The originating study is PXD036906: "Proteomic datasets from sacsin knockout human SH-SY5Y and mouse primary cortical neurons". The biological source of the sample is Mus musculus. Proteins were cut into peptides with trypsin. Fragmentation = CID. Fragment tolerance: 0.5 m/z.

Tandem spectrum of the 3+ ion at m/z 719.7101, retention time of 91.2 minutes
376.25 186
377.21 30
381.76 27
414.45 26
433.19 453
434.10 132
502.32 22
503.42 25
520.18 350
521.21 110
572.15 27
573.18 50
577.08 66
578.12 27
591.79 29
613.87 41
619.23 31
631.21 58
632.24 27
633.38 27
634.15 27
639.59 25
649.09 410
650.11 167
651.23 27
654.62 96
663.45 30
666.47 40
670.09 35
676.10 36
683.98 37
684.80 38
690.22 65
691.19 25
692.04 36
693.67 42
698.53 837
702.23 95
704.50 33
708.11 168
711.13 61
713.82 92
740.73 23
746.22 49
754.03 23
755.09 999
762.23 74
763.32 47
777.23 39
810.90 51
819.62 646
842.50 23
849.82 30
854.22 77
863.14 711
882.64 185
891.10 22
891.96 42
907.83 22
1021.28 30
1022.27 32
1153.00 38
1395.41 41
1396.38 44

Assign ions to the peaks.
m/z 376.25: y1
m/z 433.19: y2
m/z 520.18: y3
m/z 649.09: y4
m/z 762.23: y5
m/z 907.83: y14(2+)
m/z 577.08: b3
m/z 690.22: b4
m/z 777.23: b5
m/z 1021.28: b7
m/z 1395.41: b10
m/z 698.53: b10(2+)
m/z 755.09: b11(2+)
m/z 819.62: b12(2+)
m/z 863.14: b13(2+)
m/z 631.21: y4-H2O
m/z 882.64: b14-H2O(2+) or b14-NH3(2+)
m/z 713.82: precursor-H2O(3+)
m/z 377.21: y1 isotope
m/z 434.10: y2 isotope
m/z 521.21: y3 isotope
m/z 578.12: b3 isotope
m/z 650.11: y4 isotope
m/z 691.19: b4 isotope
m/z 763.32: y5 isotope
m/z 1396.38: b10 isotope

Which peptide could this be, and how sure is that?
(tmt)-LAYLSDEMNEIESGK(tmt)
Confidence: very strong, 99%

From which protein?
Exosome complex exonuclease RRP44 (Dis3, Q9CSH3), residues 211 to 225.

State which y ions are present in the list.
y1, y2, y3, y4, y5 and y14.